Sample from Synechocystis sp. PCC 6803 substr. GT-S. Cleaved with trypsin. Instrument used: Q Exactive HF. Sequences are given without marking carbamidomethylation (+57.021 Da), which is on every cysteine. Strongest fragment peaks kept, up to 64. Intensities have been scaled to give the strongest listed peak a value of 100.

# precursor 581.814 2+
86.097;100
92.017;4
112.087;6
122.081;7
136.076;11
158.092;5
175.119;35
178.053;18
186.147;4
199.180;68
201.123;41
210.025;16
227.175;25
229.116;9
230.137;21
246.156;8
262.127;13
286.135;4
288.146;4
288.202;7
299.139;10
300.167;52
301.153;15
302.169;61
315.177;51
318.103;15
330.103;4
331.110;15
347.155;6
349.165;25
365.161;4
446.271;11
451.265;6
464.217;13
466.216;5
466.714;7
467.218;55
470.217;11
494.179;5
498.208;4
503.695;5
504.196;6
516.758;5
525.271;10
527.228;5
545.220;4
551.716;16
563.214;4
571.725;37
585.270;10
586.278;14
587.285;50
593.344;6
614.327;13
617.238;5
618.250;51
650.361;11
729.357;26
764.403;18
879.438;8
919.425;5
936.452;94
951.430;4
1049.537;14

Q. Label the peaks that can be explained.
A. {"L/I immonium": 86.097, "R-NH3 immonium": 112.087, "y1-NH3": 158.092, "y1": 175.119, "a2": 199.180, "b2": 227.175, "y2": 246.156, "y4": 446.271, "y10-NH3++": 516.758, "y10++": 525.271, "y5": 593.344, "y6": 650.361, "y7": 764.403, "y8": 879.438, "y9-NH3": 919.425, "y9": 936.452, "y10": 1049.537}

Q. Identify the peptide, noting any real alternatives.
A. ILGDNGFSIAR
Match confidence: very high, 99%
Not ruled out: none

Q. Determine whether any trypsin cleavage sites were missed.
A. None present.

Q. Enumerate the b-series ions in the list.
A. b2.